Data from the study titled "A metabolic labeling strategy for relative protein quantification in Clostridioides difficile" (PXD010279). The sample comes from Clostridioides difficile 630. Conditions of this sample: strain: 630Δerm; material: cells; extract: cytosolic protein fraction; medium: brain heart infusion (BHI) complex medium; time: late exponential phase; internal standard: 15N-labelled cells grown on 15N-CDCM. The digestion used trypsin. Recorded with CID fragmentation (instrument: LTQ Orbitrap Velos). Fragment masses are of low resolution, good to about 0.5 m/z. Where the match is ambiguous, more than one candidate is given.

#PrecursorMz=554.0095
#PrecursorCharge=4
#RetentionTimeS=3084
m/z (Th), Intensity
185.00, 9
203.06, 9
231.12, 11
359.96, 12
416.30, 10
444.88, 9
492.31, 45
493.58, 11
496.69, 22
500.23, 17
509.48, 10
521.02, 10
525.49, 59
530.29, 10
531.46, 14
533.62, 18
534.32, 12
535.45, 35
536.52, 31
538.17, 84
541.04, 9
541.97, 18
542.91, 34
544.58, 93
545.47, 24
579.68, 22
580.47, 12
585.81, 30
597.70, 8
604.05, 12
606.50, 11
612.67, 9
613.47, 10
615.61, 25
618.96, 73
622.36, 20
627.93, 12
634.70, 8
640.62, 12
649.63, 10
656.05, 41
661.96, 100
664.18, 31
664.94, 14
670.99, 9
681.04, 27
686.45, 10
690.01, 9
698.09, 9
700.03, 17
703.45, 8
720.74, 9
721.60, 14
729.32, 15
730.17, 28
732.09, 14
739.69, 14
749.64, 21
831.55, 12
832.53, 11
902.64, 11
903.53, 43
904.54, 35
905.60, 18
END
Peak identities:
y(6) 622.36
y(8)(2+) +HE 444.88
y(11)(2+) +DII 615.61
y(12)(2+) +M 681.04
y(13)(2+) +H 749.64
y(14)(3+) +K 542.91
y(16)(3+) +VE 618.96
y(17)(3+) +E 661.96
b(2) +DD 231.12
b(3) +E 359.96
b(12)(2+) 732.09
Best match: DDEVEKHMDIIHEM(ox)AVTGK
Est. probability: 0.90
Other possibilities: DDEVEKHM(ox)DIIHEMAVTGK, 0.10
The doubt is over which residue is modified.
Mods: oxidation on M14 | Elemental formula: C92H149N25O34S2 | Calculated monoisotopic mass: 2212.0140 Da | Backbone bonds with an ion: 9 of 18 | Source protein: Oxidative stress glutamate synthase (CD630_08280, Q18A21) | Position in protein: 84-102 | Organism: Clostridioides difficile | Precursor neutral mass: 2212.009 Da